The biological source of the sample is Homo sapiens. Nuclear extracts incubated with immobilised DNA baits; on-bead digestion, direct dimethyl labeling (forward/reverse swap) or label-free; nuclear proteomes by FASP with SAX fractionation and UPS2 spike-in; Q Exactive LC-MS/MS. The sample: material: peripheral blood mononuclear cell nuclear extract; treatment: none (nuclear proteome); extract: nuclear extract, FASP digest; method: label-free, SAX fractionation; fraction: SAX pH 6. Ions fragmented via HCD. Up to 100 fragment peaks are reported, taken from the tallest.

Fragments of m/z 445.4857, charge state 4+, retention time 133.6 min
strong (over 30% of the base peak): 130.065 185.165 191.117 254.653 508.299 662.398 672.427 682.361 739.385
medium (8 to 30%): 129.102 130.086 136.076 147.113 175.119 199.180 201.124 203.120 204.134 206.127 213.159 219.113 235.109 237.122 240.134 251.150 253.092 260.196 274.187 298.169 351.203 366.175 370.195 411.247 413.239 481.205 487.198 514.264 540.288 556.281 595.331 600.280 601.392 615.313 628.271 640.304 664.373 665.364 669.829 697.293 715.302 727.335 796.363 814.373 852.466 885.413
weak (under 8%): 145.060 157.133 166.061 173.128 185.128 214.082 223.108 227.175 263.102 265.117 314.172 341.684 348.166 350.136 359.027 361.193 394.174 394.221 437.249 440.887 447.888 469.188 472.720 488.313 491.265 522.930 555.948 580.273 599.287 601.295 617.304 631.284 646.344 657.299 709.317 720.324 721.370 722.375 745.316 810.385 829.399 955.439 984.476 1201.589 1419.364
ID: IVDIHDFSLGSSPHVR
Confidence in the match: 0.99
Other candidates: none found
PTMs: none; Calculated mass: 1777.9111 Da; Precursor error: +1.4 ppm; Explained intensity: 39%; Bond coverage: 12 of 15; Source protein: CD109 antigen (CD109, Q6YHK3); Protein's organism: Homo sapiens
Annotation:
ion	m/z
y1	175.119
a2	185.165
y3(2+)	206.127
b2	213.159
y4(2+)	254.653
y2	274.187
y5(2+)	298.169
y6(2+)	341.684
int. DFS	350.136
y7-H2O(2+)	361.193
int. DIH	366.175
y7(2+)	370.195
y3-NH3	394.221
y3	411.247
int. DIHD	481.205
y4	508.299
y14(3+)	522.930
y15(3+)	555.948
y15(3+) isotope	556.281
y5	595.331
y11(2+)	601.295
y12(2+)	669.829
y6	682.361
y7-H2O	721.370
y7	739.385
y8	852.466
y11	1201.589